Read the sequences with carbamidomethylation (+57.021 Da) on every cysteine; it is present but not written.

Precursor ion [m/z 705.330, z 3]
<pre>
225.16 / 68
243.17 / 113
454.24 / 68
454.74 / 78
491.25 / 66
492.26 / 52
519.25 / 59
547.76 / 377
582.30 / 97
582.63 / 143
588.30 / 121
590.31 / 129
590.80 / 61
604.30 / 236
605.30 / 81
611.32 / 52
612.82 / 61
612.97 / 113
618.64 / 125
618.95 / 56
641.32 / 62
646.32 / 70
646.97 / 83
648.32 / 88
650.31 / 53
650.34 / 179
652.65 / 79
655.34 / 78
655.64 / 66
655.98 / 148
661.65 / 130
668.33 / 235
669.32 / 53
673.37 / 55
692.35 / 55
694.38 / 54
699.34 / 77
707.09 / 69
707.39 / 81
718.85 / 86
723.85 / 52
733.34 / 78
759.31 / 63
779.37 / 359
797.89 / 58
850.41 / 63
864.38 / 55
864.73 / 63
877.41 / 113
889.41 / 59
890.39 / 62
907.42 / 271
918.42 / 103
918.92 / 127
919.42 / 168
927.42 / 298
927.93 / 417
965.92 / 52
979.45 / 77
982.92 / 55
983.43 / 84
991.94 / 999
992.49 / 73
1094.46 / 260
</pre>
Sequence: IQSHPESAEDLQEKCTEL
Reliability: very strong
Modifications: only the fixed ones
Theoretical neutral mass: 2112.9634 Da
Intensity explained: 49%
Backbone bonds with an ion: 10 of 17
Protein: Spectrin alpha chain, non-erythrocytic 1 (SPTAN1, Q13813)
Organism: Homo sapiens
Precursor neutral mass: 2112.968 Da
Annotated peaks:
b17++ 991.94
y16-H2O++ 927.93
b7 779.37
b16++ 927.42
y7 907.42
b10 1094.46
b12++ 668.33
b16-NH3++ isotope 919.42
b16-NH3++ 918.92
b16-H2O++ 918.42
b17-NH3++ 983.43
precursor-H2O+++ 699.34
b9 979.45
b8 850.41
y7-NH3 890.39
y7-H2O 889.41
b6 692.35
b17-H2O++ 982.92
y5 650.31
b13-H2O++ 723.85

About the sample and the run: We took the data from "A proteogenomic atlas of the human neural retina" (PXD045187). In terms of species, the sample is from Homo sapiens. The sample: material: neural retina; clinical group: healthy (no visual impairment). Proteins were subjected to digestion with chymotrypsin. What were the spectra measured on? timsTOF Pro 2.